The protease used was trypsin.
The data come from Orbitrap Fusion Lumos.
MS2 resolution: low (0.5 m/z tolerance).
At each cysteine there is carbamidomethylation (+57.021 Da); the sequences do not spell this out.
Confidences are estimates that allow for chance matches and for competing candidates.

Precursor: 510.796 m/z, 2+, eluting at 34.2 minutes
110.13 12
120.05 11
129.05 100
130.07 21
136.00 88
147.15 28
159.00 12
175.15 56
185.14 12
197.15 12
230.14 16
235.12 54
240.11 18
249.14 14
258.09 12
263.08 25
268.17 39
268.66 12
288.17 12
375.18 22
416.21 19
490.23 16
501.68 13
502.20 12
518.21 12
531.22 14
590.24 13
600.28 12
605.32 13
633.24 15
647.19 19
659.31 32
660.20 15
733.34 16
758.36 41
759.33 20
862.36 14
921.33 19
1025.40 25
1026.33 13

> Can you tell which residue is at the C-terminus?
Arginine (R).

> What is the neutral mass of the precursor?
1019.577 Da. Working: subtract the proton mass 1.00728 from the m/z, then multiply by 2.

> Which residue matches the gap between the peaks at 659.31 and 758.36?
The distance between the peaks is 99.05, which fits the residue mass of valine (V), 99.07.

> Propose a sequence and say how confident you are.
- VYVQDKLR (very high, 99%)

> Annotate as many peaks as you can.
175.15 y(1), 288.17 y(2), 416.21 y(3), 531.22 y(4), 659.31 y(5), 758.36 y(6), 921.33 y(7), 263.08 b(2), 490.23 b(4), 605.32 b(5), 733.34 b(6), 235.12 a(2), 501.68 precursor-H2O(2+), 136.00 imm. Y, 660.20 y(5) iso1, 759.33 y(6) iso1

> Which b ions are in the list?
b2, b4, b5 and b6.

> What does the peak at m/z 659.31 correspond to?
m/z 659.31 is y(5): the last 5 residues (QDKLR), charge 1+.

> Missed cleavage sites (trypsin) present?
1: after K6.

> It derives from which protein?
Sulfite reductase [NADPH] flavoprotein alpha-component (cysJ, Q8X7U1), residues 526 to 533.